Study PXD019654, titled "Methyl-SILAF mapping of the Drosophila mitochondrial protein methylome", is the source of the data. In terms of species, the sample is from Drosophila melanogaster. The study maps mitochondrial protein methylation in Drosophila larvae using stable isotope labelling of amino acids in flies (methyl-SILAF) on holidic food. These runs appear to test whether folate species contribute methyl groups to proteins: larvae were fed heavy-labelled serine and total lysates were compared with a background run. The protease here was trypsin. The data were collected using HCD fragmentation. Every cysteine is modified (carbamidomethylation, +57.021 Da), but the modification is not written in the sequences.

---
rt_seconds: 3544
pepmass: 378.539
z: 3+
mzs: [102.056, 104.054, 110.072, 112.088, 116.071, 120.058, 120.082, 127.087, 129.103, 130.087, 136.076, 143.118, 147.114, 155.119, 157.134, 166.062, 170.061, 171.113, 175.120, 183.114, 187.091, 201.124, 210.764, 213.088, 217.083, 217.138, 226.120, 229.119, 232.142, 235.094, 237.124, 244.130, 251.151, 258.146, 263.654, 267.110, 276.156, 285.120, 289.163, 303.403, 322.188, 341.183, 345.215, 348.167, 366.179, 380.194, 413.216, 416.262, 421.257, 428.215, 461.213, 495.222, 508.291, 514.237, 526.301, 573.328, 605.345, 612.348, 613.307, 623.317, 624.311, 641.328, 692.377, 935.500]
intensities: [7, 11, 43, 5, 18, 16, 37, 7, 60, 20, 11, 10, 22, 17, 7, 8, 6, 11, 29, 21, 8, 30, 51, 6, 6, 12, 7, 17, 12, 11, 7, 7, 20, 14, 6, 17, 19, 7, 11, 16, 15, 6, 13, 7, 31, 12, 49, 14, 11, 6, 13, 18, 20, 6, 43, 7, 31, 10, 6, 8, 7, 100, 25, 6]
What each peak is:
y(1): 175.120
y(2): 322.188
y(3): 421.257
y(4): 508.291
y(5): 605.345
y(6): 692.377
y(8): 935.500
a(2): 171.113
imm R-NH3: 112.088
imm F: 120.082
Proposed sequence: TPDKSPSVFR
Match probability: 99%
Modified residues: none; Monoisotopic mass: 1132.5877 Da; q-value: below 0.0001; Measured neutral mass: 1132.595 Da; Order not fixed by the main ion series: T1-P2, D3-K4